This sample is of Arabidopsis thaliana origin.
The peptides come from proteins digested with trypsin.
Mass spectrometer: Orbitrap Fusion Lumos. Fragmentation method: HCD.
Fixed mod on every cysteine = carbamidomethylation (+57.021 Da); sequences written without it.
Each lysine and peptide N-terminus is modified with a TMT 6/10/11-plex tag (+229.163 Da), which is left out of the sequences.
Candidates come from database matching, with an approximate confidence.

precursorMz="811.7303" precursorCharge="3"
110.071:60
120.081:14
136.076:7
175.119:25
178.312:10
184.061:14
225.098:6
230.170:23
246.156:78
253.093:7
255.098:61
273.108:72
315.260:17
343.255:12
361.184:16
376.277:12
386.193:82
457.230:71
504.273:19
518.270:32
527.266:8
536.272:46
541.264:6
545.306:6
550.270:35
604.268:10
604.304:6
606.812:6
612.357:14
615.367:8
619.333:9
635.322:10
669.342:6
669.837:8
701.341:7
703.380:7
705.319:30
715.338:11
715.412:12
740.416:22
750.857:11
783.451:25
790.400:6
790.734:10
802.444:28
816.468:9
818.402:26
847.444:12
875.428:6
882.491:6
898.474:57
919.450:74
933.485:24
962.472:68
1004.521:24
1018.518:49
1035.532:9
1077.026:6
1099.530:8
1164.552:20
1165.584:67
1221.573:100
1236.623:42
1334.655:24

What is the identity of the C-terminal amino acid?
Arginine, R.

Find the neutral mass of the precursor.
Computed: 2432.169 Da. Method: (m/z − 1.00728) × 3.

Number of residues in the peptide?
20 residues long.

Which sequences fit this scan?
IM[+15.9949]EIDDHIGCAMSGLIADAR
Estimated probability: 99%

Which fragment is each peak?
{"110.071": "immonium H", "175.119": "y1", "230.170": "whole tag", "246.156": "y2", "315.260": "a1", "343.255": "b1", "361.184": "y3", "541.264": "b7-18^2", "545.306": "y5", "550.270": "b7^2", "606.812": "b8^2", "619.333": "b3", "635.322": "b9^2", "715.338": "b10^2", "715.412": "y7", "750.857": "b11^2", "783.451": "b5-64", "790.400": "precursor-64^3", "790.734": "precursor-64^3 M+1", "802.444": "y8", "847.444": "b5", "898.474": "b6-64", "933.485": "y9", "962.472": "b6", "1004.521": "y10", "1035.532": "b7-64", "1099.530": "b7", "1164.552": "y11", "1221.573": "y12", "1334.655": "y13"}

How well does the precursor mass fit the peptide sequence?
Error in ppm: -0.4 (calculated m/z 811.7306).

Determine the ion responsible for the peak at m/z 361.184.
For m/z 361.184, the assignment is y3: the last 3 residues (DAR), charge 1+.

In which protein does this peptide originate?
Proteasome subunit alpha type-5-A (PAE1, O81149), residues 67 to 86; it is shared, with other genes numbering 3.

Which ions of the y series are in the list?
y1, y2, y3, y5, y7, y8, y9, y10, y11, y12 and y13.